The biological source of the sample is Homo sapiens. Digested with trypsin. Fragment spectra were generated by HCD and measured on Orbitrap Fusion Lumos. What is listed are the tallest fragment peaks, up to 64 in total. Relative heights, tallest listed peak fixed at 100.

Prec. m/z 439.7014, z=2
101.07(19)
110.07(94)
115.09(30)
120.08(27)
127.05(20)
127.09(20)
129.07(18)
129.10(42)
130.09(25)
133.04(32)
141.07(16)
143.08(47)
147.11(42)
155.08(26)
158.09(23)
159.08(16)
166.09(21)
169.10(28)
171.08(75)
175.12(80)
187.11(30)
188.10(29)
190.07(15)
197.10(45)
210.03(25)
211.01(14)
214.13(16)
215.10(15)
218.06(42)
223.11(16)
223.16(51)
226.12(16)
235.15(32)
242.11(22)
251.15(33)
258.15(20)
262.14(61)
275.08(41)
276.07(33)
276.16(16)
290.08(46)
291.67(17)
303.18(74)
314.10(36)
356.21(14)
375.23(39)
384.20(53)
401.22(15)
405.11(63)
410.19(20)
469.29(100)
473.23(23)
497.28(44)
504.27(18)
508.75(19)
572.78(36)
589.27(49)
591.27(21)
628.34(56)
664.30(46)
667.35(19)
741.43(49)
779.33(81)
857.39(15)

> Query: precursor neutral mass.
M = (m/z − 1.00728) × 2 = 877.388 Da.

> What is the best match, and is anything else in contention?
{"VDC[Carbamidomethyl]EIDK": "high"}

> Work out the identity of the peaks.
147.11  y1
262.14  y2
375.23  y3
504.27  y4
664.30  y5
779.33  y6
215.10  b2
129.10  y1-H2O
130.09  y1-NH3
187.11  a2
133.04  immonium C(cam)

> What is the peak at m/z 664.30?
The signal at m/z 664.30 is annotated y5: the last 5 residues (CEIDK), charge 1+.

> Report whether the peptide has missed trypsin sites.
It has none.